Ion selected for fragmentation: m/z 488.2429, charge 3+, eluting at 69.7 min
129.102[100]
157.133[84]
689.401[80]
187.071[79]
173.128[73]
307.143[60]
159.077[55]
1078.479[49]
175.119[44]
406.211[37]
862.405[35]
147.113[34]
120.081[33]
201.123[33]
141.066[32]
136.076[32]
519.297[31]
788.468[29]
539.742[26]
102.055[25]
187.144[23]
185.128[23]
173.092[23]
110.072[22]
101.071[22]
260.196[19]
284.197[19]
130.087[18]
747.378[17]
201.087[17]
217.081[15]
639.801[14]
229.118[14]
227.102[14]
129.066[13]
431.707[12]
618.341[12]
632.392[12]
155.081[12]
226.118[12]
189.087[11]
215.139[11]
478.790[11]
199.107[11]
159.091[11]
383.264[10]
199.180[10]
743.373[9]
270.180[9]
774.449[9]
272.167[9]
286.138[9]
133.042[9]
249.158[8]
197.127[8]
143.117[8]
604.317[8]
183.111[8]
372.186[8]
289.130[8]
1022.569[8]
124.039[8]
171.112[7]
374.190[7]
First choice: AISISEN[+0.9840]EEWKR [confident]
Modifications: deamidation on N7
Molecular formula: C63H99N17O23
Theoretical neutral mass: 1461.7100 Da
Error: -2.1 ppm
Explained intensity: 24%
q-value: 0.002
Source protein: Cytochrome P450 3A13 (Cyp3a13, Q64464)
Taxon: Mus musculus
Measured neutral mass: 1461.707 Da
Order not fixed by the main ion series: A1-I2, S3-I4, S5-E6, E9-K11
Fragment annotation: 157.133 is a2, 1078.479 is y8, 175.119 is y1, 862.405 is y6, 539.742 is y8++, 102.055 is imm. E, 185.128 is b2, 747.378 is y5, 639.801 is y10++, 431.707 is y6++, 618.341 is y4, 159.091 is imm. W, 374.190 is y5++

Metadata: Organism: Mus musculus. The sample: genotype: wild type; material: intestine; extract: integral membrane fraction (carbonate-extracted); time: adult. Peptides were generated by digestion with trypsin.